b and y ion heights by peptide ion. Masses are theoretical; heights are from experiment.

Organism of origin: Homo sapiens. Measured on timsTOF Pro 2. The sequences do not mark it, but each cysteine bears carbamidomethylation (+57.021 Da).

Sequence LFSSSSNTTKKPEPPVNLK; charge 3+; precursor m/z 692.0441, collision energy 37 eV
348.192 100 b3+
374.240 23 y3+
447.258 21 y8++
570.361 21 y5+
667.414 55 y6+
733.422 35 y13++
796.456 21 y7+
820.454 29 y15++
863.970 55 y16++
893.509 47 y8+
907.486 100 y17++
907.968 18 b17++
981.021 31 y18++
1021.604 28 y9+
1053.521 14 b10+
1351.794 22 y12+
1465.837 34 y13+

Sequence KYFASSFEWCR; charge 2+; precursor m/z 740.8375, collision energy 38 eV
831.404 100 b7+
971.404 38 y7+
1042.441 26 y8+
1189.510 25 y9+
1352.573 63 y10+

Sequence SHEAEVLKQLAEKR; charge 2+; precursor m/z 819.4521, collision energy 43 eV
225.098 91 b2+
354.141 73 b3+
425.178 47 b4+
432.257 79 y3+
554.221 86 b5+
653.289 94 b6+
744.436 47 y6+
766.373 42 b7+
872.531 100 y7+
985.615 44 y8+
1084.684 62 y9+
1206.648 34 b11+
1284.763 42 y11+
1413.806 64 y12+

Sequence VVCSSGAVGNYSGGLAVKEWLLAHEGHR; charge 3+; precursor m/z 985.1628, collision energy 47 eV
199.144 39 b2+
359.175 49 b3+
635.301 57 y5+
661.297 84 b7+
688.365 79 y11++
706.338 57 y6+
760.366 52 b8+
817.387 61 b9+
819.422 27 y7+
886.981 23 y16++
930.497 36 y17++
1012.029 73 y18++
1068.033 70 b21++
1069.051 58 y19++
1094.494 57 b11+
1097.561 51 y20++
1147.095 100 y21++
1211.125 55 y23++
1254.641 49 y24++
1298.157 41 y25++
1375.723 37 y11+
1378.172 17 y26++

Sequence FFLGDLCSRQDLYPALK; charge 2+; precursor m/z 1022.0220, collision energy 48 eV
260.197 10 y2+
428.287 100 y4+
580.277 11 b5+
591.350 40 y5+
704.434 26 y6+
1452.694 34 b12+
1615.757 26 b13+

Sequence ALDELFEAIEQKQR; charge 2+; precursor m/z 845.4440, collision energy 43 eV
300.155 100 b3+
303.178 41 y2+
429.198 60 b4+
431.272 38 y3+
542.282 19 b5+
559.331 54 y4+
688.374 74 y5+
689.350 23 b6+
801.458 59 y6+
818.393 27 b7+
872.495 95 y7+
889.430 25 b8+
1001.537 53 y8+
1002.514 31 b9+
1131.557 38 b10+
1148.606 71 y9+
1261.690 23 y10+
1387.710 7 b12+
1390.733 53 y11+
1505.759 35 y12+

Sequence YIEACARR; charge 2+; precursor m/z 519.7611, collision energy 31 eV
562.288 100 y4+
633.325 86 y5+
762.368 67 y6+
864.403 72 b7+
875.452 56 y7+

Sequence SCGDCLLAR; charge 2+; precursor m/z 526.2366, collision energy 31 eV
248.070 95 b2+
305.091 100 b3+
359.240 69 y3+
420.118 33 b4+
472.324 95 y4+
632.355 98 y5+
693.233 67 b6+
747.382 90 y6+
804.403 92 y7+